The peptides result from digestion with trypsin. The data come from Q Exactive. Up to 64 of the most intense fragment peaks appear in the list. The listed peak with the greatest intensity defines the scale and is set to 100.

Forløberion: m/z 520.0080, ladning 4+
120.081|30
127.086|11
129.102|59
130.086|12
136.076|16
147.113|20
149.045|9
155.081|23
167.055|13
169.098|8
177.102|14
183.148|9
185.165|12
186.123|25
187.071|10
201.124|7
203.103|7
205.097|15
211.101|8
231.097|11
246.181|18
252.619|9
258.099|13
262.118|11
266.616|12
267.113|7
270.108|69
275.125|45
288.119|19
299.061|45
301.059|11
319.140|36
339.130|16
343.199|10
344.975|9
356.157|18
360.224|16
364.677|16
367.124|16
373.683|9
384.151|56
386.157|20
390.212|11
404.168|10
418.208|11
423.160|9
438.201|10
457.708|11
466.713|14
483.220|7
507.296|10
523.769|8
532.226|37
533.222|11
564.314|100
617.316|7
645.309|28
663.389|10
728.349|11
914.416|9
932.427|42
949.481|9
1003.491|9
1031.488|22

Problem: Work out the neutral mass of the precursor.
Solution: The neutral mass is 2076.003 Da, from (m/z − 1.00728) × 4.

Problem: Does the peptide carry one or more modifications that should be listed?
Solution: No, none to report.

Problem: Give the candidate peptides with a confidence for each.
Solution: HHEQLTEGVPGDNVGFNVK
Confidence: 99%

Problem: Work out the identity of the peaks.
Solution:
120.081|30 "imm. F"
127.086|11 "int(PG-CO)"
129.102|59 "y1-H2O"
130.086|12 "y1-NH3"
136.076|16 "n/a"
147.113|20 "y1"
149.045|9 "n/a"
155.081|23 "int(PG)"
167.055|13 "n/a"
169.098|8 "n/a"
177.102|14 "int(GF-CO)"
183.148|9 "n/a"
185.165|12 "n/a"
186.123|25 "n/a"
187.071|10 "int(EG)"
201.124|7 "n/a"
203.103|7 "int(TE-CO)"
205.097|15 "int(GF)"
211.101|8 "n/a"
231.097|11 "int(TE)"
246.181|18 "y2"
252.619|9 "n/a"
258.099|13 "b4-NH3++"
262.118|11 "int(FN)"
266.616|12 "b4++"
267.113|7 "n/a"
270.108|69 "int(PGD)"
275.125|45 "b2"
288.119|19 "int(TEG)"
299.061|45 "n/a"
301.059|11 "n/a"
319.140|36 "int(GFN)"
339.130|16 "n/a"
343.199|10 "y3-NH3"
344.975|9 "n/a"
356.157|18 "n/a"
360.224|16 "y3"
364.677|16 "b6-H2O++"
367.124|16 "n/a"
373.683|9 "b6++"
384.151|56 "int(PGDN)"
386.157|20 "b3-H2O"
390.212|11 "n/a"
404.168|10 "b3"
418.208|11 "int(NVGF)"
423.160|9 "n/a"
438.201|10 "b7++"
457.708|11 "b8-H2O++"
466.713|14 "b8++"
483.220|7 "int(PGDNV)"
507.296|10 "y4"
523.769|8 "y10++"
532.226|37 "b4"
533.222|11 "n/a"
564.314|100 "y5"
617.316|7 "a5"
645.309|28 "b5"
663.389|10 "y6"
728.349|11 "b6-H2O"
914.416|9 "b8-H2O"
932.427|42 "b8"
949.481|9 "y9"
1003.491|9 "a9"
1031.488|22 "b9"

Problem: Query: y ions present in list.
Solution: y1, y2, y3, y4, y5, y6, y9 and y10.